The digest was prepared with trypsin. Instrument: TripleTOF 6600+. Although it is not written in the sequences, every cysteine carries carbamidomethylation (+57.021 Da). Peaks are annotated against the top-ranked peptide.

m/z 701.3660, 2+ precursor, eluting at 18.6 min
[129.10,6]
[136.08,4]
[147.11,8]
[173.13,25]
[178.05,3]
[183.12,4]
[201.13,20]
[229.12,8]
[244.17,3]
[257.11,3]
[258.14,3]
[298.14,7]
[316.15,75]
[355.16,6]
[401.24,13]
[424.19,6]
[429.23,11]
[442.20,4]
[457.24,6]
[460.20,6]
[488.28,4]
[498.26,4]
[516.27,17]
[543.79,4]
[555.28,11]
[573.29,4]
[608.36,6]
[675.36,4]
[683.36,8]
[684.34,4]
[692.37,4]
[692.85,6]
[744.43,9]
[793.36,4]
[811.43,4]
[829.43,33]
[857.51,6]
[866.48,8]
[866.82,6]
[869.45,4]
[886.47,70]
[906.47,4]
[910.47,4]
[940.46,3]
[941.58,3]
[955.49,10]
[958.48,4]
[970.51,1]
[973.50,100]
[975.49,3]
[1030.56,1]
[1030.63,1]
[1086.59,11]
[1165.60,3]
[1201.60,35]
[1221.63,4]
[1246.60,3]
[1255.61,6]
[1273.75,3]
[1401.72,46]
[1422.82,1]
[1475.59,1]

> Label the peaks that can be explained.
{"y1-H2O": 129.10, "y1": 147.11, "a2": 173.13, "b2": 201.13, "internal ID": 229.12, "internal ISG": 258.14, "b3-H2O": 298.14, "b3": 316.15, "a4": 401.24, "b4": 429.23, "a5": 488.28, "b5-H2O": 498.26, "b5": 516.27, "y11++": 543.79, "b6-H2O": 555.28, "b6": 573.29, "y6": 675.36, "prec-H2O++": 692.37, "prec-NH3++": 692.85, "y8-H2O": 811.43, "y8": 829.43, "y9-NH3": 869.45, "y9": 886.47, "y10-H2O": 955.49, "y10": 973.50, "y11": 1086.59, "y12": 1201.60, "b13": 1255.61, "prec": 1401.72}

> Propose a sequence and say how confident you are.
1) SIDISGPGSNDLVK (99%)